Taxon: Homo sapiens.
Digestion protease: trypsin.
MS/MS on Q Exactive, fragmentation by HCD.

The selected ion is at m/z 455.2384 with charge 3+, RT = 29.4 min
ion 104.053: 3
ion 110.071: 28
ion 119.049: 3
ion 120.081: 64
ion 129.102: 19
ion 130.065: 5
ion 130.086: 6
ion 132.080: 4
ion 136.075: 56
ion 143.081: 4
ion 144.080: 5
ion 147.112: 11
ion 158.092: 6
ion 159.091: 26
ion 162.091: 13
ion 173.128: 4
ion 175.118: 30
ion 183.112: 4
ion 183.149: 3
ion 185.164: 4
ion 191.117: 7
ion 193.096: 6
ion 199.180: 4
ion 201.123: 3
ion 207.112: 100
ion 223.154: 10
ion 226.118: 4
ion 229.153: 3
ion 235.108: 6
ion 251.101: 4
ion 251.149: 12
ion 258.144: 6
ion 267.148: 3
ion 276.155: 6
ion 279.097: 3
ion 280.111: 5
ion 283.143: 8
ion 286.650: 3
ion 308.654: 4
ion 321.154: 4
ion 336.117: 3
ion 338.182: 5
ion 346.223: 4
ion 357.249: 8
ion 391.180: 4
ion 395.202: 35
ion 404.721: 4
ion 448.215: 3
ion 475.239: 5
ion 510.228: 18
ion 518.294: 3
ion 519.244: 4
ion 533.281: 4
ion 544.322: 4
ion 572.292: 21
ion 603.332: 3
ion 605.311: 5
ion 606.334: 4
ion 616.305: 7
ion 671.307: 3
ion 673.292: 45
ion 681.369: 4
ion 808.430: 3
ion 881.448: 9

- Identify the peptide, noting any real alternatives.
  #1 HLIQNWPHYR (confident, 99%)

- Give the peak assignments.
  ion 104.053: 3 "?"
ion 110.071: 28 "imm(H)"
ion 119.049: 3 "?"
ion 120.081: 64 "?"
ion 129.102: 19 "?"
ion 130.065: 5 "?"
ion 130.086: 6 "?"
ion 132.080: 4 "?"
ion 136.075: 56 "imm(Y)"
ion 143.081: 4 "?"
ion 144.080: 5 "?"
ion 147.112: 11 "?"
ion 158.092: 6 "y1-NH3"
ion 159.091: 26 "imm(W)"
ion 162.091: 13 "?"
ion 173.128: 4 "?"
ion 175.118: 30 "y1"
ion 183.112: 4 "?"
ion 183.149: 3 "?"
ion 185.164: 4 "?"
ion 191.117: 7 "?"
ion 193.096: 6 "?"
ion 199.180: 4 "?"
ion 201.123: 3 "?"
ion 207.112: 100 "?"
ion 223.154: 10 "a2"
ion 226.118: 4 "?"
ion 229.153: 3 "?"
ion 235.108: 6 "?"
ion 251.101: 4 "?"
ion 251.149: 12 "b2"
ion 258.144: 6 "?"
ion 267.148: 3 "?"
ion 276.155: 6 "?"
ion 279.097: 3 "?"
ion 280.111: 5 "?"
ion 283.143: 8 "?"
ion 286.650: 3 "y4²⁺"
ion 308.654: 4 "?"
ion 321.154: 4 "y2-NH3"
ion 336.117: 3 "?"
ion 338.182: 5 "y2"
ion 346.223: 4 "b3-H2O"
ion 357.249: 8 "?"
ion 391.180: 4 "?"
ion 395.202: 35 "?"
ion 404.721: 4 "?"
ion 448.215: 3 "?"
ion 475.239: 5 "y3"
ion 510.228: 18 "?"
ion 518.294: 3 "?"
ion 519.244: 4 "?"
ion 533.281: 4 "?"
ion 544.322: 4 "?"
ion 572.292: 21 "y4"
ion 603.332: 3 "?"
ion 605.311: 5 "y9-NH3²⁺"
ion 606.334: 4 "b5"
ion 616.305: 7 "?"
ion 671.307: 3 "?"
ion 673.292: 45 "?"
ion 681.369: 4 "?"
ion 808.430: 3 "?"
ion 881.448: 9 "?"

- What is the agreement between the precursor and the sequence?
  Expected m/z 455.2388; deviation -0.9 ppm.

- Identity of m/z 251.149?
  That peak, m/z 251.149, is b2: the first 2 residues (HL), charge 1+.

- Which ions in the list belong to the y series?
  y1, y2, y3 and y4.